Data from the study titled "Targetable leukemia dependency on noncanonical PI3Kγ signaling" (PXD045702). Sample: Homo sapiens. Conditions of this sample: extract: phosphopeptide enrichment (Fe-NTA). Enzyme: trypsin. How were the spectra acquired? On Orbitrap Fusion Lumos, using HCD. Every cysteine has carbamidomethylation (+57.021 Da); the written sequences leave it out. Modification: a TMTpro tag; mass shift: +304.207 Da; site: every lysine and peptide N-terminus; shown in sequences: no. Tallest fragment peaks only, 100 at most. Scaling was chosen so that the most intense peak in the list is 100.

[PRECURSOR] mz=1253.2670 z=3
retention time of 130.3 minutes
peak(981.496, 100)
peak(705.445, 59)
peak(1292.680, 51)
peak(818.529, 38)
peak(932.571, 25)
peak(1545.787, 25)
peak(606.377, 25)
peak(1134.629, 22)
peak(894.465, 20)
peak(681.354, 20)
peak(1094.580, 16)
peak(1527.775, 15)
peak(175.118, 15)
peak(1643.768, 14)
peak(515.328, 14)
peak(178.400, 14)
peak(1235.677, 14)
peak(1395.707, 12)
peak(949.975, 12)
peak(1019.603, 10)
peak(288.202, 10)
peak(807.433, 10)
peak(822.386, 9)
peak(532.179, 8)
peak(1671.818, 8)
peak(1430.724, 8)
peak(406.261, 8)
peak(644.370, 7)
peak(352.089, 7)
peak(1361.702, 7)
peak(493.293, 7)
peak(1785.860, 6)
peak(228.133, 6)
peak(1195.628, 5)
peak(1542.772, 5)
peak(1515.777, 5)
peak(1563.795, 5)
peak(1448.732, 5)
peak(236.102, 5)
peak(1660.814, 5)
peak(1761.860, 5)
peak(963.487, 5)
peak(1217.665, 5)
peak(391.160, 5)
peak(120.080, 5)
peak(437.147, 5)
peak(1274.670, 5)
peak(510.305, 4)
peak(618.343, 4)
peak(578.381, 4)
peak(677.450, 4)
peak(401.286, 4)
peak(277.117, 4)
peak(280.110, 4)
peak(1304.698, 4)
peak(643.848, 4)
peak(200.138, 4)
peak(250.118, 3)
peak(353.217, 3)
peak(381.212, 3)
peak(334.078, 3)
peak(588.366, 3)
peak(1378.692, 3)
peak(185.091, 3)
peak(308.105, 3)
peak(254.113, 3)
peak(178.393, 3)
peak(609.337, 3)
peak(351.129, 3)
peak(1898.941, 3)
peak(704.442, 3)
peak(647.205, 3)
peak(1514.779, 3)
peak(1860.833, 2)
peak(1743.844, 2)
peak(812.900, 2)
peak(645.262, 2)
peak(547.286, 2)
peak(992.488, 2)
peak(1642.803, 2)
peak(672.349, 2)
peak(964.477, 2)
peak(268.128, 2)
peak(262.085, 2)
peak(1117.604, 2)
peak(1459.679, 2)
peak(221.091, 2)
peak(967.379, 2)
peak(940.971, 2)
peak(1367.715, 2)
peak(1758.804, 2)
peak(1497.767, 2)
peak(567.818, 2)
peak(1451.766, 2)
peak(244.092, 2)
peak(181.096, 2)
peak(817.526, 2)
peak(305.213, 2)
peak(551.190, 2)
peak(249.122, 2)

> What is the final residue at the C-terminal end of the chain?
Arginine, R.

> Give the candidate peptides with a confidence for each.
#1 TSLVLNSDTCFENLTDPSS[+79.9663]PTISSYENLLR [0.99]

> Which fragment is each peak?
120.080 (imm. F); 175.118 (y1); 185.091 (int(PS)); 200.138 (int(LN-CO)); 228.133 (int(LN)); 244.092 (int(EN)); 249.122 (int(FE-CO)); 262.085 (int(TC)); 277.117 (int(FE)); 280.110 (int(CF-CO)); 288.202 (y2); 305.213 (tag ion); 308.105 (int(CF)); 334.078 (int(PSS[+79.9663]-H2O)); 352.089 (int(PSS[+79.9663])); 391.160 (int(FEN)); 401.286 (y3); 406.261 (b1); 437.147 (int(CFE)); 493.293 (b2); 515.328 (y4); 551.190 (int(CFEN)); 578.381 (a3); 588.366 (b3-H2O); 606.377 (b3); 644.370 (y5); 677.450 (a4); 681.354 (y12-H3PO4 2+); 705.445 (b4); 807.433 (y6); 818.529 (b5); 822.386 (y14 2+); 894.465 (y7); 932.571 (b6); 963.487 (y8-H2O); 964.477 (y8-NH3); 981.496 (y8); 1019.603 (b7); 1094.580 (y9); 1117.604 (b8-NH3); 1134.629 (b8); 1195.628 (y10); 1217.665 (b9-H2O); 1235.677 (b9); 1274.670 (y11-H2O); 1292.680 (y11); 1361.702 (y12-H3PO4); 1367.715 (a10); 1378.692 (b10-NH3); 1395.707 (b10); 1448.732 (y13-H3PO4); 1459.679 (y12); 1514.779 (a11); 1542.772 (b11); 1545.787 (y14-H3PO4); 1643.768 (y14); 1660.814 (y15-H3PO4); 1671.818 (b12); 1758.804 (y15); 1761.860 (y16-H3PO4); 1785.860 (b13); 1898.941 (b14)

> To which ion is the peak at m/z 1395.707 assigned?
m/z 1395.707, ion b10, the first 10 residues (TSLVLNSDTC), charge 1+.

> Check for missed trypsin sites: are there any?
It has none.